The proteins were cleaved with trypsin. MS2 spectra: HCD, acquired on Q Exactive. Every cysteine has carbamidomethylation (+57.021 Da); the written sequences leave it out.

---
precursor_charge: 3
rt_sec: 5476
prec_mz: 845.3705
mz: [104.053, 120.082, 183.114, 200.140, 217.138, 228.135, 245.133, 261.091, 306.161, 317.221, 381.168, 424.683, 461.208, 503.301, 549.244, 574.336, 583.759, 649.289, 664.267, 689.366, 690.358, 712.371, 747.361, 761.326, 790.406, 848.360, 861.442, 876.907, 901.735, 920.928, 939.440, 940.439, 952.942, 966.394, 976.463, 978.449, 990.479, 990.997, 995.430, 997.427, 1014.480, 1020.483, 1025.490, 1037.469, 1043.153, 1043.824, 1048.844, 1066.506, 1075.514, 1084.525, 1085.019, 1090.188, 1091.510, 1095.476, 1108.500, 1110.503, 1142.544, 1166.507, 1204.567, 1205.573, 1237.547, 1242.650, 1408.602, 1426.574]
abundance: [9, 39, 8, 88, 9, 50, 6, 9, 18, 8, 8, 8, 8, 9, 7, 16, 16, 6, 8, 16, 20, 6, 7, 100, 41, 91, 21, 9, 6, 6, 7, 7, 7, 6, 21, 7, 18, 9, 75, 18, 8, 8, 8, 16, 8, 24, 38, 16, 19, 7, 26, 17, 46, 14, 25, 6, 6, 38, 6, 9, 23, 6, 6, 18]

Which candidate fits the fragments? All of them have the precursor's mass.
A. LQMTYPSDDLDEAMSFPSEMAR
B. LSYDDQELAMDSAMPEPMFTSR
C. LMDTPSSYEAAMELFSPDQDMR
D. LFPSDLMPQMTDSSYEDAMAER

C (LMDTPSSYEAAMELFSPDQDMR). Matches (b and y ions) = 1 for A, 3 for B, 15 for C and 0 for D.

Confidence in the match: high
Peaks accounted for: 104.053 is imm. M, 120.082 is imm. F, 217.138 is a2+, 245.133 is b2+, 261.091 is internal-ME, 306.161 is y2+, 381.168 is y6++, 424.683 is y7++, 461.208 is b4+, 549.244 is y4+, 664.267 is y5+, 761.326 is y6+, 848.360 is y7+, 995.430 is y8+, 1095.476 is b10+, 1108.500 is y9+, 1166.507 is b11+, 1237.547 is y10+, 1426.574 is b13+